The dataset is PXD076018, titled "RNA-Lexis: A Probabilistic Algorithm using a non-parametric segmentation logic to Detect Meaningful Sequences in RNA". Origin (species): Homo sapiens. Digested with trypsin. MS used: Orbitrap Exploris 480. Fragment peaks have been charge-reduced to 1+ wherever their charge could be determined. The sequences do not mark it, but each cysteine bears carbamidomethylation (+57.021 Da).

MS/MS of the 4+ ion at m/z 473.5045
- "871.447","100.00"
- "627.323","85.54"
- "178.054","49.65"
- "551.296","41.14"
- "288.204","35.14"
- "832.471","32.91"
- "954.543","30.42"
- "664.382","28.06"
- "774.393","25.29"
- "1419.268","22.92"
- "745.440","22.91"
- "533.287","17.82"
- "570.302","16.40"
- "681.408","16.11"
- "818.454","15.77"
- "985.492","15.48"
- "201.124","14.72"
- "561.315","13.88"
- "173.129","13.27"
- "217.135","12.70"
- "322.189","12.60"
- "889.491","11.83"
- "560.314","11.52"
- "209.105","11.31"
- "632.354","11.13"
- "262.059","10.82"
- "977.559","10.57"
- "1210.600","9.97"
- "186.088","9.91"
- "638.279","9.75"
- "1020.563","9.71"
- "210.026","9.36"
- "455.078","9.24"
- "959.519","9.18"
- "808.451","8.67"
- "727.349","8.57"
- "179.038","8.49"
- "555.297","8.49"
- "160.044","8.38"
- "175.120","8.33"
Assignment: AHLGTALK(carb)ANPFGGASHAK (0.90)
Modifications: carbamylation on K8
Chemical formula: C83H131N27O24
Precursor error: +1.5 ppm
Explained intensity: 53%
Backbone bonds with an ion: 9 of 18
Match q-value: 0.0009
Protein's organism: Homo sapiens
Stretches of unproven order: A1-H2, G4-A6, K8-A9, G14-K19
Assigned peaks:
- "871.447","100.00" <y9>
- "627.323","85.54" <y7>
- "178.054","49.65" <unassigned>
- "551.296","41.14" <b6>
- "288.204","35.14" <unassigned>
- "832.471","32.91" <unassigned>
- "954.543","30.42" <unassigned>
- "664.382","28.06" <b7>
- "774.393","25.29" <y8>
- "1419.268","22.92" <unassigned>
- "745.440","22.91" <unassigned>
- "533.287","17.82" <b6-H2O>
- "570.302","16.40" <y6>
- "681.408","16.11" <unassigned>
- "818.454","15.77" <b8-NH3>
- "985.492","15.48" <y10>
- "201.124","14.72" <y2-NH3>
- "561.315","13.88" <unassigned>
- "173.129","13.27" <unassigned>
- "217.135","12.70" <unassigned>
- "322.189","12.60" <b3>
- "889.491","11.83" <b9-NH3>
- "560.314","11.52" <unassigned>
- "209.105","11.31" <b2>
- "632.354","11.13" <unassigned>
- "262.059","10.82" <unassigned>
- "977.559","10.57" <unassigned>
- "1210.600","9.97" <y12-NH3>
- "186.088","9.91" <int. AN>
- "638.279","9.75" <unassigned>
- "1020.563","9.71" <b10>
- "210.026","9.36" <unassigned>
- "455.078","9.24" <unassigned>
- "959.519","9.18" <unassigned>
- "808.451","8.67" <unassigned>
- "727.349","8.57" <unassigned>
- "179.038","8.49" <unassigned>
- "555.297","8.49" <unassigned>
- "160.044","8.38" <unassigned>
- "175.120","8.33" <unassigned>